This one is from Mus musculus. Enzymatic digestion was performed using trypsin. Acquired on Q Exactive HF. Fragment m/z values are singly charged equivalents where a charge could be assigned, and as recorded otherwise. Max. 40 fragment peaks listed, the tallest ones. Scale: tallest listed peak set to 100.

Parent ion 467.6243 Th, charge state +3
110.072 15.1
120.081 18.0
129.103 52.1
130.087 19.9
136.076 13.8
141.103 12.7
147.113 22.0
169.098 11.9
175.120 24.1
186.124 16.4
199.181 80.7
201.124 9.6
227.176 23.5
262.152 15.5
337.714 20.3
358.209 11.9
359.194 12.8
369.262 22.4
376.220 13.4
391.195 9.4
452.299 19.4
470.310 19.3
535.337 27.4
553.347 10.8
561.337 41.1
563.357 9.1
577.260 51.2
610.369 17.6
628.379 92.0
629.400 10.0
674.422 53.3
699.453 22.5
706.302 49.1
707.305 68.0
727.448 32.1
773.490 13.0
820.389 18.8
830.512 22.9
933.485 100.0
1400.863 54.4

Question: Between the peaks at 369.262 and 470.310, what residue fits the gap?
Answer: gap=101.048; residue=threonine (T); residue mass=101.048

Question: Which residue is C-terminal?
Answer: It is lysine (K).

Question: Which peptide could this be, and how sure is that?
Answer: RLVTTGVLK(+57.02)QTK - probable

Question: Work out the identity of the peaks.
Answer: 628.379 is b6; 1400.863 is p; 674.422 is y5; 129.103 is y1-H2O; 561.337 is y4; 727.448 is b7; 830.512 is y7; 699.453 is a7; 369.262 is b3; 147.113 is y1; 337.714 is y5^2; 130.087 is y1-NH3; 452.299 is b4-H2O; 470.310 is b4; 610.369 is b6-H2O; 376.220 is y3; 773.490 is y6; 359.194 is y3-NH3; 358.209 is y3-H2O; 553.347 is b5-H2O

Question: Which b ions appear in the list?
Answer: b3, b4, b6 and b7.

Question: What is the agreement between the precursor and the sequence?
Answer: Using the theoretical m/z of 467.6243, one obtains an error of 0.0 ppm.

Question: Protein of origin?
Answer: Histone H1.0 (H1-0, P10922), residues 74 to 85; number of other genes with the same peptide: 1.

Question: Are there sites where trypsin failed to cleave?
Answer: Uncut after R1; total 1.